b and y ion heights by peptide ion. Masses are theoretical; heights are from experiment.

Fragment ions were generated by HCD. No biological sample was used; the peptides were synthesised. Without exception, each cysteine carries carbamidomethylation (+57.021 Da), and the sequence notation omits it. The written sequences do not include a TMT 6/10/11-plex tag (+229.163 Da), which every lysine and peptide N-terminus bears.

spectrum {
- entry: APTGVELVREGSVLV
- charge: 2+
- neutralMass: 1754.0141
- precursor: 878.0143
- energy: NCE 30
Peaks
231.17; 7.0 = y2 | 301.21; 100.0 = b1 | 398.26; 2.0 = b2 | 499.31; 5.0 = b3 | 556.33; 3.0 = b4 |
576.85; 7.0 = b9^2 | 641.37; 6.0 = b10^2 | 655.40; 6.0 = b5 | 669.88; 2.0 = b11^2 | 713.40; 6.0 = b12^2 |
727.91; 8.0 = y14^2 | 759.44; 4.0 = y7 | 762.93; 21.0 = b13^2 | 784.44; 11.0 = b6 | 819.47; 33.0 = b14^2 |
858.50; 4.0 = y8 | 897.52; 7.0 = b7 | 971.59; 8.0 = y9 | 996.59; 5.0 = b8 | 1100.63; 5.0 = y10 |
1199.70; 2.0 = y11 | 1256.72; 5.0 = y12 | 1357.77; 3.0 = y13 | 1454.82; 48.0 = y14
}

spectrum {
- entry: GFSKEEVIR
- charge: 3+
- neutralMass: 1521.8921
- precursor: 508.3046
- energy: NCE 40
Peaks
175.12; 100.0 = y1 | 287.19; 10.0 = b1 | 288.20; 7.0 = y2 | 387.27; 17.0 = y3 | 434.26; 7.0 = b2 |
439.78; 17.0 = b4^2 | 501.81; 2.0 = y6^2 | 504.30; 33.0 = b5^2 | 516.31; 13.0 = y4 | 521.29; 5.0 = b3 |
545.33; 5.0 = y7^2 | 568.82; 90.0 = b6^2 | 618.36; 22.0 = b7^2 | 618.86; 21.0 = y8^2 | 645.36; 5.0 = y5 |
674.90; 14.0 = b8^2 | 1136.64; 4.0 = b6
}

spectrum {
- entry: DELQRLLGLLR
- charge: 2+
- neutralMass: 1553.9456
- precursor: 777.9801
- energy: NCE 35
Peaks
175.12; 78.0 = y1 | 288.20; 6.0 = y2 | 345.20; 28.0 = b1 | 401.29; 2.0 = y3 | 436.25; 4.0 = b5^2 |
458.31; 10.0 = y4 | 474.24; 15.0 = b2 | 492.79; 2.0 = b6^2 | 541.36; 18.0 = y9^2 | 549.33; 3.0 = b7^2 |
571.39; 8.0 = y5 | 577.84; 8.0 = b8^2 | 587.32; 8.0 = b3 | 605.89; 100.0 = y10^2 | 634.38; 13.0 = b9^2 |
684.48; 11.0 = y6 | 690.92; 17.0 = b10^2 | 715.38; 6.0 = b4 | 871.48; 3.0 = b5 | 1081.72; 2.0 = y9 |
1097.65; 1.0 = b7 | 1154.67; 3.0 = b8 | 1210.76; 2.0 = y10 | 1267.76; 3.0 = b9 | 1380.84; 10.0 = b10
}

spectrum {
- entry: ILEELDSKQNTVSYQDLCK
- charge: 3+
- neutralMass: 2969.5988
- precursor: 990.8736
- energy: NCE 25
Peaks
343.25; 25.7 = b1 | 376.28; 17.1 = y1 | 456.34; 8.6 = b2 | 536.31; 17.1 = y2 | 585.38; 14.3 = b3 |
649.39; 48.6 = y3 | 693.92; 17.1 = b8^2 | 714.42; 14.3 = b4 | 757.95; 11.4 = b9^2 | 764.42; 17.1 = y4 |
814.97; 17.1 = b10^2 | 827.51; 8.6 = b5 | 865.49; 34.3 = b11^2 | 892.48; 17.1 = y5 | 915.02; 60.0 = b12^2 |
942.53; 54.3 = b6 | 958.54; 34.3 = b13^2 | 971.53; 14.3 = y12^2 | 1015.04; 100.0 = y13^2 | 1040.07; 14.3 = b14^2 |
1055.54; 14.3 = y6 | 1072.56; 11.4 = y14^2 | 1104.10; 14.3 = b15^2 | 1129.10; 17.1 = y15^2 | 1142.57; 37.1 = y7 |
1161.62; 77.1 = b16^2 | 1193.62; 20.0 = y16^2 | 1218.16; 17.1 = b17^2 | 1241.64; 14.3 = y8 | 1258.14; 20.0 = y17^2 |
1298.17; 8.6 = b18^2 | 1314.68; 31.4 = y18^2 | 1342.69; 8.6 = y9 | 1456.73; 5.7 = y10
}

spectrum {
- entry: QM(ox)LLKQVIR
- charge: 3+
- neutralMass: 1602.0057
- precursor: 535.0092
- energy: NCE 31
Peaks
175.12; 100.0 = y1 | 288.20; 2.6 = y2 | 358.23; 15.4 = b1 | 436.80; 5.1 = y5^2 | 493.34; 7.7 = y6^2 |
505.26; 7.7 = b2 | 515.33; 7.7 = y4 | 544.85; 20.5 = b5^2 | 549.88; 12.8 = y7^2 | 608.88; 33.3 = b6^2 |
618.35; 7.7 = b3 | 623.40; 12.8 = y8^2 | 658.41; 59.0 = b7^2 | 714.95; 61.5 = b8^2 | 872.59; 2.6 = y5
}

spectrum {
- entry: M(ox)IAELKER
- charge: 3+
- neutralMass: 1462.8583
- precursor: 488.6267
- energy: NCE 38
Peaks
175.12; 100.0 = y1 | 304.16; 7.0 = y2 | 331.21; 2.0 = y3^2 | 377.21; 11.0 = b1 | 387.76; 77.0 = y4^2 |
452.28; 6.0 = y5^2 | 487.80; 28.0 = y6^2 | 490.29; 12.0 = b2 | 544.34; 44.0 = y7^2 | 561.33; 5.0 = b3 |
580.86; 7.0 = b6^2 | 645.38; 10.0 = b7^2 | 661.42; 4.0 = y3 | 690.37; 9.0 = b4 | 774.50; 3.0 = y4 |
903.55; 3.0 = y5 | 974.58; 5.0 = y6
}

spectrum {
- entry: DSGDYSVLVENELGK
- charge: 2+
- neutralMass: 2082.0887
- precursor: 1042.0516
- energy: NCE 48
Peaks
345.20; 54.0 = b1 | 376.28; 16.0 = y1 | 432.23; 14.0 = b2 | 433.30; 24.0 = y2 | 489.25; 10.0 = b3 |
546.38; 9.0 = y3 | 604.28; 100.0 = b4 | 675.42; 2.0 = y4 | 767.34; 22.0 = b5 | 789.47; 2.0 = y5 |
854.37; 35.0 = b6 | 953.44; 11.0 = b7 | 1066.53; 5.0 = b8
}

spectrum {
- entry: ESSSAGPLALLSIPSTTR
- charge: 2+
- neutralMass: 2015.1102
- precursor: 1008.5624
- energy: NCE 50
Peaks
175.12; 36.0 = y1 | 276.17; 9.0 = y2 | 359.21; 48.0 = b1 | 377.21; 4.0 = y3 | 446.24; 34.0 = b2 |
464.25; 2.0 = y4 | 533.28; 30.0 = b3 | 561.30; 19.0 = y5 | 620.31; 41.0 = b4 | 674.38; 5.0 = y6 |
691.35; 27.0 = b5 | 748.37; 100.0 = b6 | 761.42; 5.0 = y7 | 845.42; 8.0 = b7 | 874.50; 3.0 = y8 |
958.50; 18.0 = b8 | 987.58; 2.0 = y9 | 1029.54; 14.0 = b9 | 1058.62; 2.0 = y10
}

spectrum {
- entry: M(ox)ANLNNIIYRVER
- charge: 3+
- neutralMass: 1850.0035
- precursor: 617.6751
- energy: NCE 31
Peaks
175.12; 100.0 = y1 | 280.17; 2.0 = y4^2 | 304.16; 5.1 = y2 | 361.70; 5.1 = y5^2 | 377.21; 7.1 = b1 |
403.23; 9.2 = y3 | 418.24; 3.1 = y6^2 | 448.24; 3.1 = b2 | 474.78; 5.1 = y7^2 | 531.81; 5.1 = y8^2 |
559.33; 3.1 = y4 | 562.29; 15.3 = b3 | 588.83; 4.1 = y9^2 | 645.37; 4.1 = y10^2 | 675.37; 11.2 = b4 |
702.39; 10.2 = y11^2 | 722.39; 9.2 = y5 | 724.90; 4.1 = b10^2 | 737.91; 58.2 = y12^2 | 774.43; 3.1 = b11^2 |
789.41; 10.2 = b5 | 835.48; 11.2 = y6 | 838.95; 40.8 = b12^2 | 903.46; 23.5 = b6 | 948.56; 2.0 = y7 |
1062.61; 2.0 = y8
}

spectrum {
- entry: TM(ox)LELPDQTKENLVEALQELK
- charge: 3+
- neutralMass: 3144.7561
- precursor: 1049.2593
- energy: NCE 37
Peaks
331.22; 33.3 = b1 | 376.28; 100.0 = y1 | 478.25; 13.0 = b2 | 489.36; 56.5 = y2 | 591.34; 7.2 = b3 |
618.40; 34.8 = y3 | 720.38; 31.9 = b4 | 746.46; 42.0 = y4 | 816.46; 7.2 = b10^2 | 833.46; 30.4 = b5 |
859.55; 31.9 = y5 | 880.98; 11.6 = b11^2 | 930.58; 39.1 = y6 | 936.56; 14.5 = y12^2 | 938.00; 11.6 = b12^2 |
987.09; 11.6 = y13^2 | 994.54; 8.7 = b13^2 | 1045.54; 13.0 = b7 | 1051.12; 36.2 = y14^2 | 1059.62; 33.3 = y7 |
1108.60; 10.1 = b15^2 | 1144.12; 10.1 = b16^2 | 1157.16; 47.8 = y16^2 | 1158.69; 24.6 = y8 | 1200.66; 5.8 = b17^2 |
1213.70; 11.6 = y17^2 | 1271.78; 7.2 = y9 | 1385.82; 8.7 = y10
}

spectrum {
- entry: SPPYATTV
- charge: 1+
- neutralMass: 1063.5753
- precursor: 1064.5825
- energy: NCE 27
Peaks
317.20; 13.0 = b1 | 414.26; 2.0 = b2 | 651.33; 3.0 = y6 | 674.37; 10.0 = b4 | 745.41; 16.0 = b5 |
748.39; 100.0 = y7 | 846.46; 12.0 = b6 | 947.50; 8.0 = b7
}

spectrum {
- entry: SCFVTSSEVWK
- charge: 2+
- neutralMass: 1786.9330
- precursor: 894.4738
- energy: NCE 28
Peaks
317.20; 43.0 = b1 | 376.28; 100.0 = y1 | 477.23; 20.0 = b2 | 562.36; 60.0 = y2 | 624.30; 49.0 = b3 |
661.42; 64.0 = y3 | 723.37; 80.0 = b4 | 824.42; 45.0 = b5 | 877.50; 26.0 = y5 | 911.45; 29.0 = b6 |
964.53; 43.0 = y6 | 1065.58; 80.0 = y7 | 1127.52; 39.0 = b8 | 1164.65; 27.0 = y8 | 1226.59; 63.0 = b9 |
1412.67; 24.0 = b10 | 1471.75; 30.0 = y10
}